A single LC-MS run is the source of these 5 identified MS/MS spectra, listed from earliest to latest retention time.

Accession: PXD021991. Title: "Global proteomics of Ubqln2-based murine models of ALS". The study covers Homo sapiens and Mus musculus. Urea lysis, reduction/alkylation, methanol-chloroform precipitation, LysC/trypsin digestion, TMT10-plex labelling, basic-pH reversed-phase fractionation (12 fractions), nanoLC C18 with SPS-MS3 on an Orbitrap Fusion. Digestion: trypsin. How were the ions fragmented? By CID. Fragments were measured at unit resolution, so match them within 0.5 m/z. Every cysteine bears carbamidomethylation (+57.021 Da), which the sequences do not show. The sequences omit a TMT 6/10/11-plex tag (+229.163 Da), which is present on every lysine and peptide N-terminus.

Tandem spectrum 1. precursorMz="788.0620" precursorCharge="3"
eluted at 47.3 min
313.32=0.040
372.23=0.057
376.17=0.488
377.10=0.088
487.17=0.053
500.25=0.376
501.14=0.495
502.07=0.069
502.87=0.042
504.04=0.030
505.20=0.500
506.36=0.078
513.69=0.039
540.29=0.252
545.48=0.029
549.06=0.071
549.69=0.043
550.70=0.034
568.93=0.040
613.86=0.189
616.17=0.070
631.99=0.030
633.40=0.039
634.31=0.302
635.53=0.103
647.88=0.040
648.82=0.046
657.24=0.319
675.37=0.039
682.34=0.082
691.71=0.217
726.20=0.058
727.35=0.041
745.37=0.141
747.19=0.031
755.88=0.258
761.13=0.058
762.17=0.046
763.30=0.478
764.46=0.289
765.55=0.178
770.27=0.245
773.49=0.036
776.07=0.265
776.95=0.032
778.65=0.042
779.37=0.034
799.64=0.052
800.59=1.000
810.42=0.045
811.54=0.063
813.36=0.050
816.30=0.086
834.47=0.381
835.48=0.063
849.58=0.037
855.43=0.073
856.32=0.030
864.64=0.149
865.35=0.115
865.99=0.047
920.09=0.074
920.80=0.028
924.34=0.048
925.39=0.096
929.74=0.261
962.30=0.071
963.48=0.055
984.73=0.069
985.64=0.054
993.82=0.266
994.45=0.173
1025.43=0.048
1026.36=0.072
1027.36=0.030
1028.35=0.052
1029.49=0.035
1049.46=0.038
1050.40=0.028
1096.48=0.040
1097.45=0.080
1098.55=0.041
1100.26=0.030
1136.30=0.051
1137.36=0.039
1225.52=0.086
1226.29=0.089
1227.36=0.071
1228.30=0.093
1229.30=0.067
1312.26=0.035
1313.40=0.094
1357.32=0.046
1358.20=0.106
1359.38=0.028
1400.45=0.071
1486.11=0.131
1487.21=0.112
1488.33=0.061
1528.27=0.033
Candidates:
- AAQ(+0.98)PPTETAESSQAEEEK | high, 85%
- something unlisted | very low, 15%
Fragment annotation: 800.59 is b14 2+ | 505.20 is y2 | 501.14 is b3 | 376.17 is y1 | 763.30 is y4 | 834.47 is y13 2+ or y5 | 657.24 is b11 2+ | 634.31 is y3 | 764.46 is y4 isotope | 993.82 is b17 2+ | 929.74 is b16 2+ | 755.88 is b13-H2O 2+ | 540.29 is b9-H2O 2+ | 691.71 is b12-H2O 2+ | 613.86 is b10 2+ | 864.64 is b15 2+ | 745.37 is y4-H2O | 925.39 is b7 | 377.10 is y1 isotope | 816.30 is y5-H2O | 1097.45 is b9 | 506.36 is y2 isotope | 1026.36 is b8 | 502.07 is b3 isotope | 372.23 is b2 | 487.17 is y2-H2O | 1098.55 is b9 isotope | 633.40 is y9 2+ | 1049.46 is y7 | 779.37 is b6-NH3 | 1027.36 is b8 isotope | 1050.40 is y7 isotope

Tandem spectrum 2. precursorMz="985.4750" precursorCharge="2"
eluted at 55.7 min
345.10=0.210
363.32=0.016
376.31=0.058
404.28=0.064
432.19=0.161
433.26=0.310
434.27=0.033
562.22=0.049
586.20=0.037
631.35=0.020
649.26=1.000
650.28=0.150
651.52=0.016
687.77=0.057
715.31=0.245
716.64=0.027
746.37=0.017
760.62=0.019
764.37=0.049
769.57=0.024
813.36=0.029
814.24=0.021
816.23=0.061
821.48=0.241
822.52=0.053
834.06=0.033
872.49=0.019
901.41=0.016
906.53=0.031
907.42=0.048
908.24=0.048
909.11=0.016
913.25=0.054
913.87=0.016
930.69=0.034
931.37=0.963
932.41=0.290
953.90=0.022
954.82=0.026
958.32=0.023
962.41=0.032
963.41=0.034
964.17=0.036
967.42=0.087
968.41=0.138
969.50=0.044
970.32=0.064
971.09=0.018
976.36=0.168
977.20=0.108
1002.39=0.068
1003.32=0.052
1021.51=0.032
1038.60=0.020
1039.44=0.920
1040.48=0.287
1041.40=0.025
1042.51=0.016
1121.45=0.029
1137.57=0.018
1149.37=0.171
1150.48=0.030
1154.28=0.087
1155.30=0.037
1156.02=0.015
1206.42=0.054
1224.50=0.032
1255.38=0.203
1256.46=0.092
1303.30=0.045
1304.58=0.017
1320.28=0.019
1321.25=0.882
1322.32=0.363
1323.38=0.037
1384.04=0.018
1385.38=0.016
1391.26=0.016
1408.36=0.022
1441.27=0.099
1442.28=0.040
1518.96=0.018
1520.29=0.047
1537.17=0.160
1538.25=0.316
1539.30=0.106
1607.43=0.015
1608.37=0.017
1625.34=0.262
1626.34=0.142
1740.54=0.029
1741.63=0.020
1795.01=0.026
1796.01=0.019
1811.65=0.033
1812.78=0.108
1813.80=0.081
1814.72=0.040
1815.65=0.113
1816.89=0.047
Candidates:
- DSPGETDAFGN(+0.98)SEGK | very high, 99%
Fragment annotation: 649.26 is y4 | 931.37 is b7 | 1039.44 is y8 | 1321.25 is b11 | 1322.32 is b11 isotope | 1538.25 is y13 | 433.26 is y2 | 932.41 is b7 isotope | 1040.48 is y8 isotope | 715.31 is b5 | 821.48 is y6 | 345.10 is b1 | 1255.38 is y10 | 1149.37 is b9 | 976.36 is p-H2O 2+ | 432.19 is b2 | 650.28 is y4 isotope | 968.41 is y7 | 1539.30 is y13 isotope | 1441.27 is y12 | 1256.46 is y10 isotope | 1154.28 is y9 | 1002.39 is b8 | 404.28 is a2 | 816.23 is b6 | 376.31 is y1 | 913.25 is b7-H2O | 1206.42 is b10 | 822.52 is y6 isotope | 1003.32 is b8 isotope | 562.22 is y3 | 764.37 is y5 | 969.50 is y7 isotope | 1442.28 is y12 isotope | 1155.30 is y9 isotope | 586.20 is b4 | 434.27 is y2 isotope | 1021.51 is y8-H2O | 1150.48 is b9 isotope | 1121.45 is a9 | 813.36 is y14 2+ | 1408.36 is b12

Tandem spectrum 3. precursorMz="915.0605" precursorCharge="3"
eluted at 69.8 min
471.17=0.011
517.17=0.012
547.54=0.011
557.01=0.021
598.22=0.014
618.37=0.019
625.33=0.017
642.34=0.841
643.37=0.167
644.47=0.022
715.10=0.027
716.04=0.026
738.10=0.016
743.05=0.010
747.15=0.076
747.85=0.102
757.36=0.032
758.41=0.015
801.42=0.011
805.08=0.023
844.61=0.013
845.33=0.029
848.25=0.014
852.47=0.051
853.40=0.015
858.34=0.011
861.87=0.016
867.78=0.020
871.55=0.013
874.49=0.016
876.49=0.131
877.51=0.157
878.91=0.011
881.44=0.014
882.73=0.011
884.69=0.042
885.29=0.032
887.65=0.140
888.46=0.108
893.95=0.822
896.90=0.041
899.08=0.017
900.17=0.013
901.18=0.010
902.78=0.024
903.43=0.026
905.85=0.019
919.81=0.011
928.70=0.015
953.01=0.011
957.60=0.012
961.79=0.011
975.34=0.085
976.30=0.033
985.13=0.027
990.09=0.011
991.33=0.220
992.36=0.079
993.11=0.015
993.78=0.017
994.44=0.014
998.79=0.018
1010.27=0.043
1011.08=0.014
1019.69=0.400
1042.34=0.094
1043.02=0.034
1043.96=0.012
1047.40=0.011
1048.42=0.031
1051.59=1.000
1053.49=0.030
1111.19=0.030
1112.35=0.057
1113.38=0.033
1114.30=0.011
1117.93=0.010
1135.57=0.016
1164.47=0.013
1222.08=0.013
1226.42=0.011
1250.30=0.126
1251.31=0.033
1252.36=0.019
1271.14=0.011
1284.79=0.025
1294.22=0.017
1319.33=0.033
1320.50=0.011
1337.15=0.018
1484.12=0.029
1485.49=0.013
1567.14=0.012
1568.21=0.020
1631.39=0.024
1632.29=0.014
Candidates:
- ASETEEN(+0.98)GSDSFM(+15.99)HSMDPQLER | high, 85%
- something unlisted | very low, 15%
Fragment annotation: 1051.59 is b17 2+ | 642.34 is y5 | 991.33 is b7 | 643.37 is y5 isotope | 1250.30 is b10 | 1042.34 is b17-H2O 2+ | 975.34 is y8 | 992.36 is b7 isotope | 1112.35 is y9 | 884.69 is b14 2+ | 1251.31 is b10 isotope | 976.30 is y8 isotope | 1113.38 is y9 isotope | 757.36 is y6 | 1048.42 is b8 | 1284.79 is b21 2+ | 1631.39 is b13 | 805.08 is y13 2+ | 867.78 is y15-H2O 2+ | 758.41 is y6 isotope | 1632.29 is b13 isotope

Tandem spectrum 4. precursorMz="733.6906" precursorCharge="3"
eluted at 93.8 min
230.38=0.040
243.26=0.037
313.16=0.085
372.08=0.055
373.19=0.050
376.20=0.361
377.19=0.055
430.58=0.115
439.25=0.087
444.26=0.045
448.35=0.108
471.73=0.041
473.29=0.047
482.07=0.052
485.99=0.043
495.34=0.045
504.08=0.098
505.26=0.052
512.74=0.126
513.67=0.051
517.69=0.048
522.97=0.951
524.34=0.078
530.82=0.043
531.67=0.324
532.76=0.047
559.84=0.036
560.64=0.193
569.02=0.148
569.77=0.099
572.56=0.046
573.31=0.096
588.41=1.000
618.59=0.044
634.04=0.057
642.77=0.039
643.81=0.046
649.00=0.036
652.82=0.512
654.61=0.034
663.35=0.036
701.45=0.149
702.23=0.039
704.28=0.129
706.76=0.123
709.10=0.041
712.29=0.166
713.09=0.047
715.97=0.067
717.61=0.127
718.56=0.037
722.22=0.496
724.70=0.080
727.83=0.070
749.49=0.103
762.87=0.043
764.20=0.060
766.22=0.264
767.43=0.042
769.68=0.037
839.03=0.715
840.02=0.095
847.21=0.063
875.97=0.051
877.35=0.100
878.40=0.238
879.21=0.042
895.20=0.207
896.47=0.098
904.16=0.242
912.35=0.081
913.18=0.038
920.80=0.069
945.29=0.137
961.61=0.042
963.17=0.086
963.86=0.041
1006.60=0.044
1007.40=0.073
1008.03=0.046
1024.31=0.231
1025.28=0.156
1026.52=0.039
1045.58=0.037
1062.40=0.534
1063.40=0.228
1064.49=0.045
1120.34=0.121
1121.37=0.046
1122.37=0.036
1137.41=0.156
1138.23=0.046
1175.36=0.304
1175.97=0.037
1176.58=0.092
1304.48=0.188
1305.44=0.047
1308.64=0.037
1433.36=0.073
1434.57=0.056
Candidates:
- DVEMGN(+0.98)SVIEENEM(+15.99)K | high, 95%
Fragment annotation: 588.41 is b9 2+ | 522.97 is y2 | 839.03 is b13 2+ | 1062.40 is b8 | 652.82 is b10 2+ | 376.20 is y1 | 531.67 is b8 2+ | 1175.36 is b9 | 766.22 is y4 | 878.40 is y13 2+ | 1024.31 is y6 | 1063.40 is b8 isotope | 895.20 is y5 | 1304.48 is b10 | 1137.41 is y7 | 1025.28 is y6 isotope | 569.02 is y7 2+ | 945.29 is b7-H2O | 704.28 is b4 | 717.61 is b11 2+ | 512.74 is y6 2+ | 448.35 is y5 2+ | 877.35 is y5-H2O | 573.31 is b3 | 963.17 is b7 | 912.35 is b14 2+ | 377.19 is y1 isotope | 482.07 is b7 2+ | 1305.44 is b10 isotope | 1138.23 is y7 isotope | 444.26 is b2 | 618.59 is y8 2+

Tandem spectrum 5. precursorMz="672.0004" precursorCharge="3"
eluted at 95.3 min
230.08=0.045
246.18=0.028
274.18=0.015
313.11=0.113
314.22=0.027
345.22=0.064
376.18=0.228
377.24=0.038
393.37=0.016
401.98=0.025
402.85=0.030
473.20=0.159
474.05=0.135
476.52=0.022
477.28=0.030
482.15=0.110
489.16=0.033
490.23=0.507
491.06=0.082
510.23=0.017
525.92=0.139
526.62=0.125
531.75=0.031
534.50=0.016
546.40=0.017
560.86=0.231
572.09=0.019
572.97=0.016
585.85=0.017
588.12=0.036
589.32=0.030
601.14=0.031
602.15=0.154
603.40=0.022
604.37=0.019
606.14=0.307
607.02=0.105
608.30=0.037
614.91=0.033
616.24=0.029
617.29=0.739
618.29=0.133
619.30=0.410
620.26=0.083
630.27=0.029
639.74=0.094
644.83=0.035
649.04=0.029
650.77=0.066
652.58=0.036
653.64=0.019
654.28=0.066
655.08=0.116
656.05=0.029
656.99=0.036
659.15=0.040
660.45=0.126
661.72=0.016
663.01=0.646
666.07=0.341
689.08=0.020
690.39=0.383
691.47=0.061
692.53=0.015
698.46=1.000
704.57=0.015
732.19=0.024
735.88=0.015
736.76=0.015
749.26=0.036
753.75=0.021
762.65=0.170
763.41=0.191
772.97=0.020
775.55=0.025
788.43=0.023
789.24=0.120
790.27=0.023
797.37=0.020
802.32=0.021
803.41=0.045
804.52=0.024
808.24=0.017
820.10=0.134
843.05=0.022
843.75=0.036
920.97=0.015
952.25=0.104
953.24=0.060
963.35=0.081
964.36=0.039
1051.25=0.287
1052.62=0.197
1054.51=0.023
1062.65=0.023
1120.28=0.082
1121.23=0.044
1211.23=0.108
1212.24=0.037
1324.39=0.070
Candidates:
- N(+0.98)DEAEYVCIAENK | very high, 98%
Fragment annotation: 698.46 is b10 2+ | 663.01 is b9 2+ | 490.23 is y2 | 619.30 is y3 | 690.39 is y4 | 666.07 is p-H2O 3+ | 606.14 is b8 2+ | 1051.25 is b7 | 376.18 is y1 | 762.65 is b11 2+ | 473.20 is y2-NH3 or y6-H2O 2+ | 820.10 is b12 2+ | 526.62 is b7 2+ | 789.24 is b5 | 482.15 is y6 2+ | 952.25 is b6 | 620.26 is y3 isotope | 491.06 is y2 isotope | 963.35 is y6 | 345.22 is b1 | 691.47 is y4 isotope | 953.24 is b6 isotope | 803.41 is y5 | 964.36 is y6 isotope | 377.24 is y1 isotope | 531.75 is y7 2+ | 804.52 is y5 isotope | 790.27 is b5 isotope | 753.75 is b11-H2O 2+